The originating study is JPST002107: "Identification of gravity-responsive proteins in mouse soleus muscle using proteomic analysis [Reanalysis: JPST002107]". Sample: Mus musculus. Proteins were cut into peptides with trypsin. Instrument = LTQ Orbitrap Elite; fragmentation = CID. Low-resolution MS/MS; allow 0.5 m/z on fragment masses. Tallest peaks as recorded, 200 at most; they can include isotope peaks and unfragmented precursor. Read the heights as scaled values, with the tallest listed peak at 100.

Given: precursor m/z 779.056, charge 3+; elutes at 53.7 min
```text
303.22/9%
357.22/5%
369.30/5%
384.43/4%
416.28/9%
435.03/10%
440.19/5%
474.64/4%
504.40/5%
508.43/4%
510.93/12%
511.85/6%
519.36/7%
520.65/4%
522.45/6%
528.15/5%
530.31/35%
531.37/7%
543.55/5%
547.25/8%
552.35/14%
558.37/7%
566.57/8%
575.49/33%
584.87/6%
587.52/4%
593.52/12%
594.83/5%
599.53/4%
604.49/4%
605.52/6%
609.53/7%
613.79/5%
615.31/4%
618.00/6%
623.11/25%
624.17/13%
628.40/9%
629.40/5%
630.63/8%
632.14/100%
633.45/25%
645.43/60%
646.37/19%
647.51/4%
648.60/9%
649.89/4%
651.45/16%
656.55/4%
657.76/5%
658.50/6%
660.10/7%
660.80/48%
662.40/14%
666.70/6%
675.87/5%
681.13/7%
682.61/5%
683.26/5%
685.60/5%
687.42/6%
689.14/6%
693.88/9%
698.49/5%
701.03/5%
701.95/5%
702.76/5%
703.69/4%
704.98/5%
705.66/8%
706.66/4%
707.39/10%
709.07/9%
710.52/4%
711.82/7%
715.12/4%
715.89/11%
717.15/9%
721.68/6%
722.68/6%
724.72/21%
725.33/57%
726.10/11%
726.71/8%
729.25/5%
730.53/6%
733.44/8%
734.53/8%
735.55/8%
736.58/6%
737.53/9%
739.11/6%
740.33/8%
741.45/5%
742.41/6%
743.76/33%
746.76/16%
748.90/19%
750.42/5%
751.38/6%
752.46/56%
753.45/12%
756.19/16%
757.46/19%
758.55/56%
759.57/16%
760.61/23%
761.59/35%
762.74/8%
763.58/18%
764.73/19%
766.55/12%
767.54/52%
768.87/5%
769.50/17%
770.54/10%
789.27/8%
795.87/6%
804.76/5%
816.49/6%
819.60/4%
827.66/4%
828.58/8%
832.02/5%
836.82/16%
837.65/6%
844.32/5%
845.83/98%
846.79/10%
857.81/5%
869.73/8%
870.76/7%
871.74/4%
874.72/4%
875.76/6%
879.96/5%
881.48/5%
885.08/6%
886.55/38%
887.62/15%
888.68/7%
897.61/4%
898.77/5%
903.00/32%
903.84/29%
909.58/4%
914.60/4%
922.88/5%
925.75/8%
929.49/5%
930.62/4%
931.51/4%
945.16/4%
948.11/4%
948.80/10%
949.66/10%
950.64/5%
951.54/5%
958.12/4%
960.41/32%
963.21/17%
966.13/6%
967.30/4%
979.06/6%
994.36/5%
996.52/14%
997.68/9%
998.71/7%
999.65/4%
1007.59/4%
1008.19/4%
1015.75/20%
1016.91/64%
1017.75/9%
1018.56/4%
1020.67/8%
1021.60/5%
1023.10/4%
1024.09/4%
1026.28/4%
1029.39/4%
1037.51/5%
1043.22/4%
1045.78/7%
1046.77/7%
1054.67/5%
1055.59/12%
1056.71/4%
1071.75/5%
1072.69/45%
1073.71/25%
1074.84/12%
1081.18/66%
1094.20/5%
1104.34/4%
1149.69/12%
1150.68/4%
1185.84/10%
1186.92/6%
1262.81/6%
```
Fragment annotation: no assignments
Suggested sequence: unassigned
Precursor neutral mass: 2334.146 Da